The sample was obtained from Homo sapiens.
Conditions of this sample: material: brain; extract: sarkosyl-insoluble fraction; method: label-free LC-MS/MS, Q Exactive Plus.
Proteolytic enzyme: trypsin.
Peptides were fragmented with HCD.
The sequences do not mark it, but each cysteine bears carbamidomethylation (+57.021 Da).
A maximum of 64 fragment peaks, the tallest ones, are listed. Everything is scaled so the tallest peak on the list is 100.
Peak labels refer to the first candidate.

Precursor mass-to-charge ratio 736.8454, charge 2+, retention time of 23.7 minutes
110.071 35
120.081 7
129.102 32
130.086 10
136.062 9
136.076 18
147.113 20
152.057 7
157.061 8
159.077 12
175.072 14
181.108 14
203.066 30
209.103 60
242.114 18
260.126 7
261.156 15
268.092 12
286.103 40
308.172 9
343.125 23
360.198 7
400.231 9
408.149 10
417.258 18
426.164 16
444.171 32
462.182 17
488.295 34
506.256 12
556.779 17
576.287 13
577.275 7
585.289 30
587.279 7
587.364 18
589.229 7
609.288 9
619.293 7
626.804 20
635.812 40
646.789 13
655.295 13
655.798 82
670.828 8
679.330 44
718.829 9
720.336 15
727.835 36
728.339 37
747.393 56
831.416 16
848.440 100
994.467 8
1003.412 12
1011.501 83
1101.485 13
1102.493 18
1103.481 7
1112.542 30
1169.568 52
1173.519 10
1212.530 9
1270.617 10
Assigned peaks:
| m/z | ion |
|---|---|
| 147.113 | y(1)+ +K |
| 261.156 | y(2)+ +N |
| 417.258 | y(3)+ +R |
| 488.295 | y(4)+ +A |
| 587.364 | y(5)+ +V |
| 747.393 | y(6)+ +C |
| 848.440 | y(7)+ +T |
| 1011.501 | y(8)+ +Y |
| 506.256 | y(8)++ |
| 1112.542 | y(9)+ +T |
| 556.779 | y(9)++ |
| 1169.568 | y(10)+ +G |
| 585.289 | y(10)++ |
| 1270.617 | y(11)+ +T |
| 635.812 | y(11)++ |
| 679.330 | y(12)++ +S |
| 203.066 | b(2)+ +DS |
| 462.182 | b(5)+ +TGT |
| 1212.530 | b(11)+ |
| 129.102 | y(1)-H2O+ |
| 130.086 | y(1)-NH3+ |
| 400.231 | y(3)-NH3+ |
| 831.416 | y(7)-NH3+ |
| 994.467 | y(8)-NH3+ |
| 576.287 | y(10)-H2O++ |
| 626.804 | y(11)-H2O++ |
| 286.103 | b(3)-H2O+ |
| 343.125 | b(4)-H2O+ |
| 444.171 | b(5)-H2O+ |
| 175.072 | a(2)+ |
| 727.835 | precursor-H2O++ |
| 159.077 | int. TG |
| 242.114 | int. TGT-H2O |
| 260.126 | int. TGT |
| 136.076 | immonium Y |
| 728.339 | precursor-H2O++ isotope |
Candidates:
1) DSTGTYTCVARNK (0.99)
Elemental formula: C59H97N19O23S | Calculated mass: 1471.6725 Da | Error: +2.5 ppm | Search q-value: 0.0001 | From protein: Neuronal cell adhesion molecule (NRCAM, Q92823) | Taxon: Homo sapiens | Measured neutral mass: 1471.676 Da | Residues whose order the peaks leave open: none